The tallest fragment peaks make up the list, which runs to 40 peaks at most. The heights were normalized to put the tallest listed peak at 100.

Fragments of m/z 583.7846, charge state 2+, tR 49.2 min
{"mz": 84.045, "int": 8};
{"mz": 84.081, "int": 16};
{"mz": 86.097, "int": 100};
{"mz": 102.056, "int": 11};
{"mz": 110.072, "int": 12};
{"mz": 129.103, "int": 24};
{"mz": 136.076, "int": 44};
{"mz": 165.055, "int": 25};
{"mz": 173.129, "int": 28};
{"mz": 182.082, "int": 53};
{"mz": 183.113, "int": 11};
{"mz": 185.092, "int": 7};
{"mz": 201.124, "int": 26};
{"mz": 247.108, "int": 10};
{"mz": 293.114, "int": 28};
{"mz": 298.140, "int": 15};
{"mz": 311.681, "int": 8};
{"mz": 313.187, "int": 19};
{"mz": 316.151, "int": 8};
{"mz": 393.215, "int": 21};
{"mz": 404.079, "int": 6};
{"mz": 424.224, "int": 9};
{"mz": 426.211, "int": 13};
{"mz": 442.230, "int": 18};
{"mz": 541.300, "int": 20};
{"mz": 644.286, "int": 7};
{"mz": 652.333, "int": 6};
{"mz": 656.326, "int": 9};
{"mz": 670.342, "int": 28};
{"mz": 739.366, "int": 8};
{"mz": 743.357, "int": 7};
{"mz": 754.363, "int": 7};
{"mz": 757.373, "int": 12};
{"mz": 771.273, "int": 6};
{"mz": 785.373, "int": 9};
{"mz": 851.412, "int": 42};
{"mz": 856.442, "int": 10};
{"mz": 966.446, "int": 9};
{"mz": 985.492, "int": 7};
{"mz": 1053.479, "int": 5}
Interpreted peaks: {"182.082": "y1", "754.363": "y6", "851.412": "y7", "426.211": "y7++", "966.446": "y8", "1053.479": "y9", "201.124": "b2", "316.151": "b3", "757.373": "b7", "856.442": "b8", "985.492": "b9", "293.114": "y2-H2O", "183.113": "b2-H2O", "298.140": "b3-H2O", "739.366": "b7-H2O", "173.129": "a2", "185.092": "internal PS", "313.187": "internal PSK", "442.230": "internal PSKE", "541.300": "internal PSKEV", "670.342": "internal PSKEVE", "84.045": "immonium E-H2O", "84.081": "immonium K-NH3", "86.097": "immonium L/I", "102.056": "immonium E", "136.076": "immonium Y"}
Leading candidate: LSDPSKEVEY
ID confidence: 0.99
Formula: C51H79N11O20 | Calculated monoisotopic mass: 1165.5503 Da | Cleavages seen: 7 of 9 | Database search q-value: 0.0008 | From protein: LIM and cysteine-rich domains protein 1 (LMCD1, Q9NZU5) | Residues: 232-241 | Measured neutral mass: 1165.555 Da | Order not fixed by the main ion series: S5-E7

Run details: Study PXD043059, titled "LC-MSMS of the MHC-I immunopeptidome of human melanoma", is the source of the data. The sample was sourced from Homo sapiens. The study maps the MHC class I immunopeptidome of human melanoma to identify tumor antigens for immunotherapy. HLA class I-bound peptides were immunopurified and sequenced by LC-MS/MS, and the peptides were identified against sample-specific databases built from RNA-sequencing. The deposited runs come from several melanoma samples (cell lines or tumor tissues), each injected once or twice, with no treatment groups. Sample conditions: extract: MHC class I immunoprecipitated peptides. Measurement was carried out with no protease digestion. Instrument | orbitrap.